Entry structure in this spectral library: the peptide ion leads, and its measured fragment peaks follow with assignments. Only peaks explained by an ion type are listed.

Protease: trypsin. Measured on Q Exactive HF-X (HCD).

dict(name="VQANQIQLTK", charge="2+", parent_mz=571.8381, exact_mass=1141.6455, peaks=[
    (101.073, 74, "imm(Q)"),
    (129.104, 1000, "y1-H2O"),
    (130.088, 93, "y1-NH3"),
    (147.115, 186, "y1"),
    (200.142, 315, "a2"),
    (211.111, 223, "b2-NH3"),
    (228.138, 530, "b2"),
    (248.164, 117, "y2"),
    (299.177, 88, "b3"),
    (314.151, 72, "internal QAN"),
    (357.218, 392, "y6-NH3^2"),
    (361.250, 90, "y3"),
    (427.237, 45, "internal ANQI"),
    (489.310, 134, "y4"),
    (513.299, 158, "y9-H2O^2"),
    (602.396, 96, "y5"),
    (730.462, 60, "y6"),
    (844.501, 159, "y7"),
    (915.541, 573, "y8"),
    (1026.572, 74, "y9-NH3")
])
Match probability: 0.99

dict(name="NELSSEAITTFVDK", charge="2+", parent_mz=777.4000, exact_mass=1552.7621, peaks=[
    (102.057, 76, "imm(E)"),
    (120.083, 90, "imm(F)"),
    (129.104, 43, "y1-H2O"),
    (147.115, 89, "y1"),
    (201.126, 52, "internal LS"),
    (215.142, 33, "internal IT"),
    (216.101, 408, "a2"),
    (226.085, 200, "b2-H2O"),
    (244.096, 1000, "b2"),
    (262.144, 140, "y2"),
    (329.185, 34, "a3"),
    (339.171, 41, "b3-H2O"),
    (340.154, 85, "b3-NH3"),
    (357.182, 465, "b3"),
    (361.213, 75, "y3"),
    (375.155, 33, "internal SSEA"),
    (426.203, 43, "b4-H2O"),
    (427.192, 30, "b4-NH3"),
    (444.217, 96, "b4"),
    (508.284, 119, "y4"),
    (609.333, 125, "y5"),
    (710.381, 262, "y6"),
    (823.467, 170, "y7"),
    (894.506, 225, "y8"),
    (1023.549, 108, "y9"),
    (1110.583, 243, "y10"),
    (1179.601, 35, "y11-H2O"),
    (1197.616, 462, "y11"),
    (1310.700, 221, "y12")
])
Match probability: 0.99

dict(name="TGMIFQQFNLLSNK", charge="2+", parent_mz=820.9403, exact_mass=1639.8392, peaks=[
    (101.073, 77, "imm(Q)"),
    (104.055, 674, "imm(M)"),
    (120.083, 396, "imm(F)"),
    (129.104, 161, "y1-H2O"),
    (130.088, 52, "y1-NH3"),
    (147.115, 144, "y1"),
    (159.079, 140, "b2"),
    (201.126, 73, "internal LS"),
    (217.139, 101, "internal MI-CO"),
    (245.133, 86, "internal MI"),
    (261.160, 189, "y2"),
    (262.123, 66, "a3"),
    (276.138, 487, "internal FQ"),
    (290.121, 1000, "b3"),
    (302.157, 50, "internal GMI"),
    (348.192, 429, "y3"),
    (375.210, 222, "a4"),
    (389.224, 135, "internal IFQ"),
    (403.207, 195, "b4"),
    (461.279, 254, "y4"),
    (550.278, 56, "b5"),
    (574.366, 109, "y5"),
    (688.411, 160, "y6"),
    (835.478, 219, "y7"),
    (946.509, 113, "y8-NH3"),
    (963.540, 233, "y8"),
    (1074.579, 132, "y9-NH3"),
    (1091.594, 276, "y9"),
    (1221.648, 53, "y10-NH3"),
    (1238.669, 447, "y10"),
    (1351.750, 72, "y11")
])
Match probability: 0.99